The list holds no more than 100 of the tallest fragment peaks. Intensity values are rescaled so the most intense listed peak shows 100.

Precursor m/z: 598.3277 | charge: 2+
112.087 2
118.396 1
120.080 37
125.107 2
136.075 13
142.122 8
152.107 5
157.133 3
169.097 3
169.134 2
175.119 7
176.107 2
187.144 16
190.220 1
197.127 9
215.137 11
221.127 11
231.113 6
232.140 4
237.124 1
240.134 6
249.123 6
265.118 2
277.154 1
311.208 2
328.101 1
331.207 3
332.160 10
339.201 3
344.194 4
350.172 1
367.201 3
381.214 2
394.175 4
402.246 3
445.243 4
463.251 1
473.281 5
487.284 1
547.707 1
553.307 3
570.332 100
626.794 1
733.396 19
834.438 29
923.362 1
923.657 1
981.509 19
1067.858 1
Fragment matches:
ion	m/z
y1+	175.119
y2+	232.140
y3+	331.207
y4+	402.246
y5+	473.281
y6+	570.332
y7+	733.396
y7++	367.201
y8+	834.438
y9+	981.509
b2+	215.137
b4+	463.251
y6-NH3+	553.307
y6-NH3++	277.154
b2-H2O+	197.127
b3-H2O+	344.194
b4-H2O+	445.243
a2+	187.144
int PA	169.097
int TF-CO	221.127
int TF-H2O	231.113
int TY-CO	237.124
int PAA	240.134
int TF	249.123
int TY	265.118
int YPA	332.160
int PAAV	339.201
int TFT	350.172
R-NH3 immonium	112.087
F immonium	120.080
Y immonium	136.075
Best candidate: LTFTYPAAVGR (prob. 99%)
PTMs: none | Formula: C56H86N14O15 | Calculated monoisotopic mass: 1194.6397 Da | Precursor mass error: +1.0 ppm | Explained intensity: 89% | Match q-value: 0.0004

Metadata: The proteins were cleaved with trypsin. These spectra were measured on Q Exactive. Charge deconvolution was applied to those fragments whose charge was readable.